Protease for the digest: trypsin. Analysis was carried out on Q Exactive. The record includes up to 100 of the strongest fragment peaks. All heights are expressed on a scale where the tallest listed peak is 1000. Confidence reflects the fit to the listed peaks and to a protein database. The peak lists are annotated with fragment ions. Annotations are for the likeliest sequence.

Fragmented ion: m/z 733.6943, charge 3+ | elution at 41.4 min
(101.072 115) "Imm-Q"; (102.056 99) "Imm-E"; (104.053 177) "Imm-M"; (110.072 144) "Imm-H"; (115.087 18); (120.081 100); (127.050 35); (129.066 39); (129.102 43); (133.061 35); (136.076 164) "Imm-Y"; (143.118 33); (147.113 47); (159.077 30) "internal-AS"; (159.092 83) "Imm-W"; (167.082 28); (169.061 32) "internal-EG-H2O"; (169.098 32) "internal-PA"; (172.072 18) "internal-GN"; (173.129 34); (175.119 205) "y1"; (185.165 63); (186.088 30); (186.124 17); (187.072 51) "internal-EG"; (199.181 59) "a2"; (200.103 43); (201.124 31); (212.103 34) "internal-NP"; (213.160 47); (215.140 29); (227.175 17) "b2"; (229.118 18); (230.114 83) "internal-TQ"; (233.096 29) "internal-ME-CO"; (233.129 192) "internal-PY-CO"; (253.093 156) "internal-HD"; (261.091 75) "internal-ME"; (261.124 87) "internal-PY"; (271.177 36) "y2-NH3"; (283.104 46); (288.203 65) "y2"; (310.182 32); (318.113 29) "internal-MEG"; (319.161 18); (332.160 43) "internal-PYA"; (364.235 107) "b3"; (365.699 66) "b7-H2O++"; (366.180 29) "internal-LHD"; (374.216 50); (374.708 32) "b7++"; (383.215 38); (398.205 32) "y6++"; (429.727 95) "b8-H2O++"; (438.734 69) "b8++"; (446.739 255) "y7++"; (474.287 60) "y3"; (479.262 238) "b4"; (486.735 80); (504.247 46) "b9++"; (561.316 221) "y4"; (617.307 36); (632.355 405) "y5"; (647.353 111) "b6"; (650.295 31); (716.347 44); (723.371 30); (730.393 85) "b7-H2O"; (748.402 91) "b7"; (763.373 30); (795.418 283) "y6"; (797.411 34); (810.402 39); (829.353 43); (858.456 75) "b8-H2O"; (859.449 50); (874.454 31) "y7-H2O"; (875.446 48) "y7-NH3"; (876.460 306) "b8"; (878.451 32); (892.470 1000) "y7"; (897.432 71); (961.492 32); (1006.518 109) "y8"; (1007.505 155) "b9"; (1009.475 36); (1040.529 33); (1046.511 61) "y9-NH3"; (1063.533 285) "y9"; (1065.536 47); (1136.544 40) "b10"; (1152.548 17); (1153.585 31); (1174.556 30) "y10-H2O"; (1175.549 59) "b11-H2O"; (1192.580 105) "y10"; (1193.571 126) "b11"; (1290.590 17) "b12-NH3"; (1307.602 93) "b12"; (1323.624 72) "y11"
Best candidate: LLHDPATQMEGNPYASWIR (prob. 0.99)
Modifications: none
Precursor mass error: +1.5 ppm
Matched intensity: 81%
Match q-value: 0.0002
Residues the ladder does not order: P5-A6